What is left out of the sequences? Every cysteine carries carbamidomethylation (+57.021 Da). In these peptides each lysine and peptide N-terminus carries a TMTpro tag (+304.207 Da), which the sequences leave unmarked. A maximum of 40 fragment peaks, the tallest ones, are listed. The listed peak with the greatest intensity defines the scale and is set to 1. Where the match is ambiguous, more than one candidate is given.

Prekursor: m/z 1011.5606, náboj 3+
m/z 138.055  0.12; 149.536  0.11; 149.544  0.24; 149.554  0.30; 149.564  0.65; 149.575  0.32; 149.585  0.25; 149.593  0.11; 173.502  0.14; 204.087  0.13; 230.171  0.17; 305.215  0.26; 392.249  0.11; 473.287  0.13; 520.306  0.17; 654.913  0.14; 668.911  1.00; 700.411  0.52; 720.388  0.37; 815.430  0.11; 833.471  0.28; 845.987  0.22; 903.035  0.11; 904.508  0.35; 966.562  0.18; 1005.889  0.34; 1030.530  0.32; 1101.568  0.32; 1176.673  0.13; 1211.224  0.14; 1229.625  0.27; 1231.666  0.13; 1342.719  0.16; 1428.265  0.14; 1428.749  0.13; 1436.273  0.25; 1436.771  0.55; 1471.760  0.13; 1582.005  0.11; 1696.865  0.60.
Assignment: SQAELAKPQELQASQDQVAQVR [99%]
Calculated mass: 3031.6548 Da
Precursor error: +1.7 ppm
Backbone bonds with an ion: 13 of 21
From protein: Pericentrin (Pcnt, P48725)
Position in protein: 859-880
Species: Mus musculus
Measured neutral mass: 3031.660 Da
Residues whose order the peaks leave open: A3-E4, P8-Q9, S14-D16, Q17-V18, A19-R22
Fragment assignments:
  305.215 whole tag
  392.249 b1+
  473.287 y4+
  520.306 b2+
  668.911 b7++
  700.411 y6+
  720.388 b4+
  833.471 b5+
  845.987 b10++
  904.508 b6+
  966.562 b12++
  1005.889 p-NH3+++
  1030.530 y9+
  1101.568 y10+
  1229.625 y11+
  1342.719 y12+
  1471.760 y13+
  1696.865 y15+

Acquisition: Species sampled: Mus musculus. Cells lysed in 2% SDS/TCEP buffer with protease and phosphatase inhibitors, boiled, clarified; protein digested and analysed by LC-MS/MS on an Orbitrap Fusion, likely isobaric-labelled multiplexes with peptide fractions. Enzyme used for proteolysis: trypsin. Mass spectrometer Orbitrap Fusion, fragmentation HCD.